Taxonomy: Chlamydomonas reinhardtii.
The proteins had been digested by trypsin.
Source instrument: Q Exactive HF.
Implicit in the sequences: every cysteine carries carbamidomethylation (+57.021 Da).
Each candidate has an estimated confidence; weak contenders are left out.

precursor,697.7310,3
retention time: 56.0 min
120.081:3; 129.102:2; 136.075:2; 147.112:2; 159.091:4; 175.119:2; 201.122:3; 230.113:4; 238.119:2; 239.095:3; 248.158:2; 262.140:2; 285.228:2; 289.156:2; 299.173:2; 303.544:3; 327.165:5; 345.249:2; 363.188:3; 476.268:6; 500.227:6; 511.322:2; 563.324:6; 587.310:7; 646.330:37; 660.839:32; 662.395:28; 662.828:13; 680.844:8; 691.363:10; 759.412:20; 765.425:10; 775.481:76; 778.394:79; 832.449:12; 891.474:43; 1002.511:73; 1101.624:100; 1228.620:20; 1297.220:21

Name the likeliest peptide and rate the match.
ILQAHVIPSAAVLSSQLTDK
Confidence in the match: near certain
Competing matches: none close

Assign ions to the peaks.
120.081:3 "none"; 129.102:2 "y(1)-H2O"; 136.075:2 "none"; 147.112:2 "y(1)"; 159.091:4 "none"; 175.119:2 "none"; 201.122:3 "internal-LS"; 230.113:4 "none"; 238.119:2 "none"; 239.095:3 "none"; 248.158:2 "none"; 262.140:2 "y(2)"; 285.228:2 "none"; 289.156:2 "none"; 299.173:2 "none"; 303.544:3 "none"; 327.165:5 "internal-PSAA"; 345.249:2 "none"; 363.188:3 "y(3)"; 476.268:6 "y(4)"; 500.227:6 "none"; 511.322:2 "none"; 563.324:6 "b(5)"; 587.310:7 "y(5)-NH3"; 646.330:37 "none"; 660.839:32 "none"; 662.395:28 "b(6)"; 662.828:13 "none"; 680.844:8 "none"; 691.363:10 "y(6)"; 759.412:20 "none"; 765.425:10 "none"; 775.481:76 "b(7)"; 778.394:79 "y(7)"; 832.449:12 "none"; 891.474:43 "y(8)"; 1002.511:73 "none"; 1101.624:100 "b(11)"; 1228.620:20 "none"; 1297.220:21 "none"
Probably mixed in: TGAM[Oxidation]NSGDGIAVGWLGHASFK, 3+, precursor 698.00. Ions: 230.113: b(3), 646.330: y(6), 759.412: y(7), 1002.511: y(9)